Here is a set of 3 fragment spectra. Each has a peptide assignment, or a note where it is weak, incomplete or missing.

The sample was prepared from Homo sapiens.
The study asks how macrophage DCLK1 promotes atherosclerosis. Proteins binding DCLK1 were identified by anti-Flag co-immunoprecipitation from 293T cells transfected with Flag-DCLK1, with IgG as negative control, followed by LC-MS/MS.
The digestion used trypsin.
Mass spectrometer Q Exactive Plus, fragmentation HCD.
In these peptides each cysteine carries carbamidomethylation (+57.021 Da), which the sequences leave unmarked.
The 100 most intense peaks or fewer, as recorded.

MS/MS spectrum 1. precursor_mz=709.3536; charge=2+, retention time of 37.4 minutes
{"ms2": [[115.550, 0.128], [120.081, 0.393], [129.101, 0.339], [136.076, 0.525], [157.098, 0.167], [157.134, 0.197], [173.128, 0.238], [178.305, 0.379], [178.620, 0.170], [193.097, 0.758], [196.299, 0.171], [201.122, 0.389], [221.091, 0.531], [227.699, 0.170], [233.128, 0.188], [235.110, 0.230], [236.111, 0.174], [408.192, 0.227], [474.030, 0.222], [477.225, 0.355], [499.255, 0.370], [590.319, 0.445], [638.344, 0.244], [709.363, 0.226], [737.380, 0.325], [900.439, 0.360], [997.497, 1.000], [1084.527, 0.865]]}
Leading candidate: GYISPYFINTS(fo)K
Reliability: 60%
Other possibilities: GYISPYFINT(fo)SK (30%)
Positional isomers that this scan does not fully resolve.
What each peak is (best match): y(8) (997.497) | y(9) (1084.527) | a(2) (193.097) | b(2) (221.091) | immonium Y (136.076) | y(5) (590.319) | immonium F (120.081) | internal IS (201.122) | y(8)^2 (499.255) | y(7) (900.439) | y(4) (477.225) | y(1)-H2O (129.101) | y(6) (737.380) | internal IS-CO (173.128) | internal PYF (408.192)

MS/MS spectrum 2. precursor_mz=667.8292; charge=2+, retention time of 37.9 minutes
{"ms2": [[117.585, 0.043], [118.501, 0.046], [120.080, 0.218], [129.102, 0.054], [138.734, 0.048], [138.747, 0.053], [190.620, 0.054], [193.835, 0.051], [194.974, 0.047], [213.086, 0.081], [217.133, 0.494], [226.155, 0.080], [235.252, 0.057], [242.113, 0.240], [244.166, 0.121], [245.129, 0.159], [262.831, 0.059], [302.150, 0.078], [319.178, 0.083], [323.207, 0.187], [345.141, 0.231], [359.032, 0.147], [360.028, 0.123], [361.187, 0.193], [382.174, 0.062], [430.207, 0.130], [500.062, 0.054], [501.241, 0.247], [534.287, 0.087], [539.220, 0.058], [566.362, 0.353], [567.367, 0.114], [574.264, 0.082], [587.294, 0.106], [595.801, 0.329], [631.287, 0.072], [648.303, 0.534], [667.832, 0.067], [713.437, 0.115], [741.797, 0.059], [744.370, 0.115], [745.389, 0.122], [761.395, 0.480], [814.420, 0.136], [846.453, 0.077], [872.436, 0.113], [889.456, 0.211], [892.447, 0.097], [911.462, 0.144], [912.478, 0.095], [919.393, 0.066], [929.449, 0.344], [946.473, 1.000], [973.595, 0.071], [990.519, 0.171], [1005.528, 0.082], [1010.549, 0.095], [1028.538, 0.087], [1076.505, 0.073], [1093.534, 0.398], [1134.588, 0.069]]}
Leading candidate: SGPFGQIFRPDN
Reliability: 50%
Other possibilities: SGPFGQLFRPDN (50%)
The sequence fits with Ile and with Leu.
What each peak is (best match): y(8) (946.473) | y(5) (648.303) | internal PF-CO (217.133) | y(6) (761.395) | y(9) (1093.534) | y(8)-NH3 (929.449) | y(10)^2 (595.801) | y(4) (501.241) | b(3) (242.113) | y(3) (345.141) | immonium F (120.080) | y(7) (889.456) | b(9) (990.519) | internal PF (245.129) | internal PFGQ (430.207) | y(6)-NH3 (744.370) | y(7)-NH3 (872.436) | y(10)-NH3^2 (587.294) | b(6) (574.264) | internal PD (213.086) | internal GPF (302.150) | y(9)-NH3 (1076.505) | y(5)-NH3 (631.287) | p^2 (667.832)

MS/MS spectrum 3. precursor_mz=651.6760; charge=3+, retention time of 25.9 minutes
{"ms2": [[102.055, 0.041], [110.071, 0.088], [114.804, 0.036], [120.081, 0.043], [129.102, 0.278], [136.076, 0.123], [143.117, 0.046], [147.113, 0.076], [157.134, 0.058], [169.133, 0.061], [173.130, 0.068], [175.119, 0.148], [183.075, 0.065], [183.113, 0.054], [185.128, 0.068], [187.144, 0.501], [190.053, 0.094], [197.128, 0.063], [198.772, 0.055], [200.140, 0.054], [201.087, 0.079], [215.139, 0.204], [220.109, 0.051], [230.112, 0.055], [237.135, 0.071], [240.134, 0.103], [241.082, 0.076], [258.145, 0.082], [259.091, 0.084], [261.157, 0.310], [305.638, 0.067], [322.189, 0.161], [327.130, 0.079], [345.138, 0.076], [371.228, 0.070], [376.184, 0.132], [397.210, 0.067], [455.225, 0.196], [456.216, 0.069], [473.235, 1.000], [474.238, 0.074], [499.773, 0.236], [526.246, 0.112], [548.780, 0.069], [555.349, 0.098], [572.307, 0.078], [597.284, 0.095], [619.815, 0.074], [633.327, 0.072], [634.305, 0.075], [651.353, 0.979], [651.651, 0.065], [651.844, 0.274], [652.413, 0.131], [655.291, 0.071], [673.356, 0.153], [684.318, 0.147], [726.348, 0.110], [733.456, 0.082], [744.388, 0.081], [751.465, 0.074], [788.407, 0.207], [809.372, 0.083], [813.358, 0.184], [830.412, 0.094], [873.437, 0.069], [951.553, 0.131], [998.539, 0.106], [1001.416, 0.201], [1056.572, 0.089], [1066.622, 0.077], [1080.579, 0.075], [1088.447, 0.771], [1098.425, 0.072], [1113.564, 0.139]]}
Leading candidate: EKLIAPVAEEEATVPN(deam)NK
Reliability: 90%
Other possibilities: EKLIAPVAEEEATVPNN(deam)K (5%)
Positional isomers that this scan does not fully resolve.
PTMs: deamidation on N16
Calculated mass: 1952.0102 Da
Intensity explained: 34%
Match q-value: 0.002
Order not fixed by the main ion series: E1-K2, I4-A5, P6-V7, A8-E9
What each peak is (best match): y(4) (473.235) | y(2) (261.157) | y(1)-H2O (129.102) | y(4)-H2O (455.225) | y(6) (673.356) | y(3) (376.184) | b(9) (951.553) | y(14)-H2O^2 (726.348) | b(2)-H2O (240.134) | b(5) (555.349) | b(7)-H2O (733.456) | b(2) (258.145) | y(7) (744.388) | internal PN(deam)N (327.130) | y(5) (572.307) | y(1) (147.113) | b(10) (1080.579) | y(4)+i (474.238) | b(7) (751.465) | internal PVAEEE (655.291) | b(3) (371.228) | y(4)-NH3 (456.216) | y(8) (873.437) | internal PVAE (397.210) | a(1) (102.055)